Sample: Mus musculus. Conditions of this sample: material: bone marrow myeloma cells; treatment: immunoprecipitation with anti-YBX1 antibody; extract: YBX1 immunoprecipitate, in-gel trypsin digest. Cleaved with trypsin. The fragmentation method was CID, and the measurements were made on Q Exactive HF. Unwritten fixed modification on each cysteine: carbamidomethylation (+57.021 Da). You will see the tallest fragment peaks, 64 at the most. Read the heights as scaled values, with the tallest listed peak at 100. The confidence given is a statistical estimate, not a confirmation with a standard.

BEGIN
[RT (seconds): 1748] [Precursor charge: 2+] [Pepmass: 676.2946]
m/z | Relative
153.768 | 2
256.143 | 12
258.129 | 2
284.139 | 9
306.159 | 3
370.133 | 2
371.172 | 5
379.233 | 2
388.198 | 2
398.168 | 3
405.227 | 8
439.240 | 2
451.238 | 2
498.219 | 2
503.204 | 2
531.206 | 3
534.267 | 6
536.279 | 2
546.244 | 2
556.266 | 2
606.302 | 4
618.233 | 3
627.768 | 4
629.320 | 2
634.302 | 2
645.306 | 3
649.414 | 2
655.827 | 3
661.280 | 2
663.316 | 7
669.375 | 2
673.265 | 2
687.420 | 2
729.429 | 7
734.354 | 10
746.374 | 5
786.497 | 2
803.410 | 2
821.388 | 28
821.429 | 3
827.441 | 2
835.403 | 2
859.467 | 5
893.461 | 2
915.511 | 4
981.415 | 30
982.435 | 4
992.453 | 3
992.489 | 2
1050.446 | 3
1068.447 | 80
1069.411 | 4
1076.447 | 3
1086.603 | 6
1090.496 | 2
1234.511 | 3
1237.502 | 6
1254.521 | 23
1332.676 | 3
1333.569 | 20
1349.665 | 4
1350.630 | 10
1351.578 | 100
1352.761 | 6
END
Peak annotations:
- 306.159: y2 +MR
- 405.227: y3 +V
- 534.267: y4 +E
- 663.316: y5 +E
- 734.354: y6 +A
- 821.388: y7 +S
- 981.415: y8 +C
- 1068.447: y9 +S
- 1254.521: y10 +W
- 627.768: y10^2
- 284.139: b2 +PW
- 371.172: b3 +S
- 531.206: b4 +C
- 618.233: b5 +S
- 388.198: y3-NH3
- 645.306: y5-H2O
- 1050.446: y9-H2O
- 1237.502: y10-NH3
- 256.143: a2
- 503.204: a4
- 1351.578: prec
Top hit: PWSCSAEEVMR (99%)
Chemical formula: C56H86N16O19S2
Cleavages seen: 9 of 10
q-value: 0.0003
Source protein: Heterogeneous nuclear ribonucleoprotein H2 (Hnrnph2, P70333)
Location: 19-29
Measured neutral mass: 1350.575 Da
Cleavage: one end was not made by the enzyme
Order taken from the database: M10-R11